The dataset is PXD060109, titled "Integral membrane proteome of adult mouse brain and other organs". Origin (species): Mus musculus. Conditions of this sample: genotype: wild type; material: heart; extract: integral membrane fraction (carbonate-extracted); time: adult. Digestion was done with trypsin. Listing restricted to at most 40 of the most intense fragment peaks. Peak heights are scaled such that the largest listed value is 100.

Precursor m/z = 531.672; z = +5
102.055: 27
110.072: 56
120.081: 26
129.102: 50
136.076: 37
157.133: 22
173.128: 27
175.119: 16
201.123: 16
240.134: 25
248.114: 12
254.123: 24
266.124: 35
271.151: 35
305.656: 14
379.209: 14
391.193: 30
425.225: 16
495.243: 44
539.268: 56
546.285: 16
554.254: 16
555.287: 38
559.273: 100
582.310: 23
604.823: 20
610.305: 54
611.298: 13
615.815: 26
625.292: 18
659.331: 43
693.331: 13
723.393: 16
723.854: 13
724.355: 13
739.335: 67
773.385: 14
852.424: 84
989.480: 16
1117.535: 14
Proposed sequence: NRPGNALEKEVESIGAHLNAYS(+27.99)TR (toss-up) or NRPGNALEKEVESIGAHLNAYST(+27.99)R (long shot)
Protein match: Cytochrome b-c1 complex subunit 1, mitochondrial (Uqcrc1, Q9CZ13)
Position in protein: 103-126
Species: Mus musculus
Precursor neutral mass: 2653.324 Da
Fragment ions under the best match:
imm(E): 102.055
imm(H): 110.072
imm(Y): 136.076
internal-SI-CO: 173.128
y1: 175.119
internal-SI: 201.123
b2-NH3: 254.123
internal-GAH: 266.124
b2: 271.151
b6++: 305.656
internal-IGAH: 379.209
y3: 391.193
b4: 425.225
y8++: 495.243
b5: 539.268
b10-H2O++: 546.285
y4: 554.254
b10++: 555.287
y10++: 559.273
a6: 582.310
b11++: 604.823
b6: 610.305
y11++: 615.815
y5: 625.292
y12++: 659.331
b7: 723.393
y13++: 723.854
y13++ 13C: 724.355
y6: 739.335
y14++: 773.385
b8: 852.424
y8: 989.480
y10: 1117.535